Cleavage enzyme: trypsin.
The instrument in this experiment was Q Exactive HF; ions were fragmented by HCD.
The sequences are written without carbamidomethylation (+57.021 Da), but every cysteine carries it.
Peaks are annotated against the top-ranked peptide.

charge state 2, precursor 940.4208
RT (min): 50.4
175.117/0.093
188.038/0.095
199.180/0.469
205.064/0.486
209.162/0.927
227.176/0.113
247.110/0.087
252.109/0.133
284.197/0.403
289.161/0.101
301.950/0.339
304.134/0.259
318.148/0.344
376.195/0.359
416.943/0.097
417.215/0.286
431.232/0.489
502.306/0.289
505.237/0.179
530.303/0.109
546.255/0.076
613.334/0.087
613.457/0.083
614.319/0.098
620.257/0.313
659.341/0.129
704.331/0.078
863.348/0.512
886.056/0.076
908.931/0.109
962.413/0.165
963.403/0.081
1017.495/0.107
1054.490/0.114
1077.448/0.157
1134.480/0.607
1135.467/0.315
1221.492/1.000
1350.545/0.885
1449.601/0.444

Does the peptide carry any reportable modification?
Yes, namely oxidation on M4.

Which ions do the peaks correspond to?
m/z 175.117: y1 +R
m/z 289.161: y2 +N
m/z 376.195: y3 +S
m/z 505.237: y4 +E
m/z 620.257: y5 +D
m/z 863.348: y7 +NE
m/z 962.413: y8 +V
m/z 1077.448: y9 +D
m/z 1134.480: y10 +G
m/z 1221.492: y11 +S
m/z 1350.545: y12 +E
m/z 1449.601: y13 +V
m/z 227.176: b2 +IL
m/z 284.197: b3 +G
m/z 431.232: b4 +M[+15.9949]
m/z 530.303: b5 +V
m/z 659.341: b6 +E
m/z 1017.495: b10
m/z 209.162: b2-H2O
m/z 199.180: a2
m/z 502.306: a5
m/z 205.064: int. GM[+15.9949]
m/z 247.110: int. M[+15.9949]V
m/z 304.134: int. GM[+15.9949]V
m/z 318.148: int. LGM[+15.9949]
m/z 417.215: int. LGM[+15.9949]V

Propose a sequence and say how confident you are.
ILGM[+15.9949]VESGDVNEDESNR 0.99